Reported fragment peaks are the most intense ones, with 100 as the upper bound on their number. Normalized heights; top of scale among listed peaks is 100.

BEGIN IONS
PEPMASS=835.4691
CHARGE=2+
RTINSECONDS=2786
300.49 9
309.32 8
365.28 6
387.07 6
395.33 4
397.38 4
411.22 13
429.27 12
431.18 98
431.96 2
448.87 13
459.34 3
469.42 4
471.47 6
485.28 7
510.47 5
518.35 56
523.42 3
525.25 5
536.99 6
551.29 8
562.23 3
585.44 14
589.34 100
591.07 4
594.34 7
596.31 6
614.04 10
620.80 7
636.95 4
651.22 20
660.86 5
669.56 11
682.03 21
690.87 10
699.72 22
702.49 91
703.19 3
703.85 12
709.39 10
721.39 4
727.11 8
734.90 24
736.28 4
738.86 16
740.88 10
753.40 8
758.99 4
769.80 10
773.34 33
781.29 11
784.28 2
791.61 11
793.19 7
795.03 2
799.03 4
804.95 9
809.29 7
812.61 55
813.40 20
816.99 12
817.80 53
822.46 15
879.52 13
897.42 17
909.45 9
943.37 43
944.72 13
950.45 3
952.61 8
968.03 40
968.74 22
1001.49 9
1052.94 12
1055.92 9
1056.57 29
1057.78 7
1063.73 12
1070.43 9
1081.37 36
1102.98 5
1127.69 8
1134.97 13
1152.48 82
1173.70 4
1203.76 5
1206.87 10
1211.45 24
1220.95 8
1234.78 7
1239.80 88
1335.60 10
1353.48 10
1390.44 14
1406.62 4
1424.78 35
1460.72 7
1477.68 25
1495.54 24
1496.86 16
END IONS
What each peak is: y4 (431.18), y5 (518.35), y6 (589.34), y7 (702.49), y8 (773.34), y10 (943.37), y11 (1056.57), y12 (1127.69), y13^2 (620.80), b6 (614.04), b9 (897.42), b11 (1081.37), b12 (1152.48), b13 (1239.80), b15 (1424.78), b5-18 (525.25), b6-18 (596.31), b7-18 (709.39), b8-18 (822.46), b9-18 (879.52), b10-18 (950.45), b14-18 (1335.60), b15-18 (1406.62), b16-18 (1477.68)
Best hit: SQDVLAILGALASNAAR
Match confidence: very high, 99%
Other candidates: none in contention
Elemental formula: C71H124N22O24
Calculated mass: 1668.9159 Da
Error: +4.6 ppm
Share of listed intensity explained: 50%
Bonds covered: 10 of 16
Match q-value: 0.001
Measured neutral mass: 1668.924 Da
Residues the ladder does not order: S1-V4, L8-G9, N14-A15, A16-R17

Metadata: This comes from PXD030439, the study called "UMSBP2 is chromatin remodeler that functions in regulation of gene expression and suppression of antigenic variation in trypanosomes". Organism: Trypanosoma brucei. Conditions of this sample: material: cell lysate; treatment: affinity pull-down with TbUMSBP2 bait; extract: high-salt eluate, SDS-PAGE gel band, tryptic digest. The proteins underwent trypsin digestion. Run on LTQ Orbitrap, fragmented with CID. The fragment scans are low resolution (about ±0.5 m/z).